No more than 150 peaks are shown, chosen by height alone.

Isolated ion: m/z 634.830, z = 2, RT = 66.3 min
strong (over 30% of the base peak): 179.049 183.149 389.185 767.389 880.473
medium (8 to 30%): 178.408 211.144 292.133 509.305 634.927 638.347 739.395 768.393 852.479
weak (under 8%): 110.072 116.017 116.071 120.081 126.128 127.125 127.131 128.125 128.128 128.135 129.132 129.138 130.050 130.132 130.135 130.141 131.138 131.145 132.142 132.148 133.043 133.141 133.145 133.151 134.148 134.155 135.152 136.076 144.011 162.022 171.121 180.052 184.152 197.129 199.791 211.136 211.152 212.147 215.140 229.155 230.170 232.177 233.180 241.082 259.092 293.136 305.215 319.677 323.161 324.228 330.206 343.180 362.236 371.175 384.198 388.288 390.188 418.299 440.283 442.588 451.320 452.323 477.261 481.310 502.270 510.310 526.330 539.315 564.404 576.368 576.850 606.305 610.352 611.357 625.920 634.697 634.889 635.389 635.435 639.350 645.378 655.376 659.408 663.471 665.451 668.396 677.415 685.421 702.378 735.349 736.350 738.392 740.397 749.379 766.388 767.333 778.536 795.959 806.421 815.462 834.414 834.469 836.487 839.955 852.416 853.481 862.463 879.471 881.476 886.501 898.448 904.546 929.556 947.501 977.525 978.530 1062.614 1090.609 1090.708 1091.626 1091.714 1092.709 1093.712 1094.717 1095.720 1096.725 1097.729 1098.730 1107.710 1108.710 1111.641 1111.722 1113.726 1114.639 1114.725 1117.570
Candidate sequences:
1. [TMTpro]-GFEELPLC[Carbamidomethyl] (very strong)
Formula: C51[13C]7H90N10[15N]2O17S | Monoisotopic mass: 1267.6443 Da | Intensity explained: 84% | Bond coverage: 7 of 7 | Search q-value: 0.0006 | Protein: Histone-lysine N-methyltransferase EHMT2 (EHMT2, Q96KQ7) | Order not fixed by the main ion series: none
Matched peaks: immonium F at 120.08 | reporter ion at 126.13 | reporter ion at 127.13 | reporter ion at 127.13 | reporter ion at 128.13 | reporter ion at 128.13 | reporter ion at 128.14 | reporter ion at 129.13 | reporter ion at 129.14 | reporter ion at 130.13 | reporter ion at 130.14 | reporter ion at 130.14 | reporter ion at 131.14 | reporter ion at 131.15 | reporter ion at 132.14 | reporter ion at 132.15 | immonium C(cam) at 133.04 | reporter ion at 133.14 | reporter ion at 133.15 | reporter ion at 133.15 | reporter ion at 134.15 | reporter ion at 134.16 | reporter ion at 135.15 | y1 at 179.05 | y1 iso1 at 180.05 | internal-LP-28 at 183.15 | internal-LP-28 iso1 at 184.15 | internal-LP at 211.14 | internal-LP iso1 at 212.15 | internal-EE-18 at 241.08 | internal-EE at 259.09 | y2 at 292.13 | y2 iso1 at 293.14 | cleaved tag at 305.22 | internal-LPL at 324.23 | b1 at 362.24 | y3-18 at 371.18 | y3 at 389.19 | y3 iso1 at 390.19 | a2 at 481.31 | y4 at 502.27 | b2 at 509.31 | b2 iso1 at 510.31 | a3 at 610.35 | a3 iso1 at 611.36 | b3 at 638.35 | b3 iso1 at 639.35 | a4 at 739.40 | a4 iso1 at 740.40 | b4-18 at 749.38 | b4 at 767.39 | b4 iso1 at 768.39 | a5 at 852.48 | a5 iso1 at 853.48 | b5-18 at 862.46 | b5 at 880.47 | b5 iso1 at 881.48 | b6 at 977.53 | b6 iso1 at 978.53 | a7 at 1062.61 | b7 at 1090.61

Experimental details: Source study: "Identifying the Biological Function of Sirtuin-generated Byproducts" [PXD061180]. Source organism: Homo sapiens. The sample: strain: HCT116; material: cell lysate; extract: soluble fraction after 48-58 °C heat gradient; multiplexed treatments: water control, O-acetyl-ADP-ribose, ADP-ribose, nicotinamide, NAD, AMP (1 mM each). Proteolysis was carried out with trypsin. The peptide ions were fragmented by HCD; the mass spectrometer was Orbitrap Fusion Lumos.